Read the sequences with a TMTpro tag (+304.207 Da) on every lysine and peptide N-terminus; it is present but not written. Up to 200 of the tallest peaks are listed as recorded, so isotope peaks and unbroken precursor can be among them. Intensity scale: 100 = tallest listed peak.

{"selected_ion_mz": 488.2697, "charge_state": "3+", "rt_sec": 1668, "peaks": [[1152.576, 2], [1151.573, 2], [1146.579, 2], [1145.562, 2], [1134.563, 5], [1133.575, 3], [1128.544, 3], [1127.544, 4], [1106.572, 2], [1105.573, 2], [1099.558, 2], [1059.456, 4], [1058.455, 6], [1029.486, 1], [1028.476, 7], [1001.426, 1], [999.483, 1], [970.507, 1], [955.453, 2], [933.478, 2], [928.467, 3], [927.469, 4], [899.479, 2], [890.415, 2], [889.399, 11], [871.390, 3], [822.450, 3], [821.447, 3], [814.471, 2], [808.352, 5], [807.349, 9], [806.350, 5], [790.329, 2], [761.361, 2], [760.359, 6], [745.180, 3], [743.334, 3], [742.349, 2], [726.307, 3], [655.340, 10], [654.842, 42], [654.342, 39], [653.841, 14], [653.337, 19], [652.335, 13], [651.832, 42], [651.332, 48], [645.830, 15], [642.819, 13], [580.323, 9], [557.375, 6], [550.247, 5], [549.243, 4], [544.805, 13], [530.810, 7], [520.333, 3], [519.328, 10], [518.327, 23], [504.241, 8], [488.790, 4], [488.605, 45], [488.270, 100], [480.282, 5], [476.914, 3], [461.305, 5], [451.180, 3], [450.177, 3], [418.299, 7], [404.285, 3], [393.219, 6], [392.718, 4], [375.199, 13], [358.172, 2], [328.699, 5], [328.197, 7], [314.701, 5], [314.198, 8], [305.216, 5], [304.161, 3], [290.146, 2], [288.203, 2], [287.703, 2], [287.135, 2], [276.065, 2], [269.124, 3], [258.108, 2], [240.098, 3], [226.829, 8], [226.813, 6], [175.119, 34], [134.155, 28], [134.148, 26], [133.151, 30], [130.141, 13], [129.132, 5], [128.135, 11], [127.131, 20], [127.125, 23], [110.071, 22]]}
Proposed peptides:
- LREQQEAER | confident, 99%
PTMs: only the fixed ones | Chemical formula: C54[13C]7H104N18[15N]2O21 | Theoretical neutral mass: 1461.7860 Da | Error: +0.8 ppm | Backbone bonds with an ion: 7 of 8 | Order not fixed by the main ion series: none
Identified fragments:
reporter ion 127.125
reporter ion 127.131
reporter ion 128.135
reporter ion 129.132
reporter ion 130.141
reporter ion 133.151
reporter ion 134.148
reporter ion 134.155
y1 175.119
y2-NH3 287.135
b2^2 287.703
b2^2+i 288.203
y2 304.161
whole tag 305.216
y3-NH3 358.172
y3 375.199
b1 418.299
b5^2 480.282
precursor^3 488.270
precursor^3+i 488.605
y4 504.241
b6^2 544.805
b2-NH3 557.375
b7^2 580.323
y6-H2O 742.349
y6-NH3 743.334
y6 760.359
y6+i 761.361
b4-NH3 814.471
y7-H2O 871.390
y7 889.399
y8-NH3 1028.476
y8-NH3+i 1029.486

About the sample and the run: The proteins were cleaved with trypsin. Recorded on Orbitrap Fusion Lumos.